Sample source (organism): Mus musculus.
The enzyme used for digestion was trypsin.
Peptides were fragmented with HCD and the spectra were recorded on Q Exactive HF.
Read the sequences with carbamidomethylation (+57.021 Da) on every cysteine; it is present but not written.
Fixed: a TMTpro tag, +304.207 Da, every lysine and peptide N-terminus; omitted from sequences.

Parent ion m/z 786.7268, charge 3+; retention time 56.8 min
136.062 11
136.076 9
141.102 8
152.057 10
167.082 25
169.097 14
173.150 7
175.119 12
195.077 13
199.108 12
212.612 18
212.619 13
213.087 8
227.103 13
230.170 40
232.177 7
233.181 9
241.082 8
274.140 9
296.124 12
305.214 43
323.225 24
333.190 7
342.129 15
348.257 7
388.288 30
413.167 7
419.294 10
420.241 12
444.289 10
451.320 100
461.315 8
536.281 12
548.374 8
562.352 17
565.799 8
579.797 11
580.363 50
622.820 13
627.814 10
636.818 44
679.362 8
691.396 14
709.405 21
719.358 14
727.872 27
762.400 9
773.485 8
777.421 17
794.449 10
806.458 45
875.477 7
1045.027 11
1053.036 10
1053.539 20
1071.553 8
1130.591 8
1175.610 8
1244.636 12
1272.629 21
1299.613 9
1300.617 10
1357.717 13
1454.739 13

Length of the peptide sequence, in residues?
It has 14 residues.

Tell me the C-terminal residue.
K, lysine.

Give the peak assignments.
  451.320 y1+ +K
  580.363 y2+ +E
  709.405 y3+ +E
  806.458 y4+ +P
  461.315 b1+ +R
  794.449 b4+ +FGE
  1071.553 b6+ +YN
  536.281 b6++
  579.797 b7++ +S
  1272.629 b8+ +N
  636.818 b8++
  562.352 y2-H2O+
  691.396 y3-H2O+
  875.477 y5-H3PO4+
  777.421 b4-NH3+
  1053.539 b6-H2O+
  627.814 b8-H2O++
  1454.739 b10-H3PO4+
  727.872 b10-H3PO4++
  1244.636 a8+
  199.108 PE-CO internal
  227.103 PE internal
  136.076 immonium Y
  305.214 tag ion

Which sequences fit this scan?
RFGEYNSNIS(ph)PEEK - firm, 99%

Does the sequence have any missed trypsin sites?
The peptide has 1, after R1.

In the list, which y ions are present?
y1, y2, y3 and y4.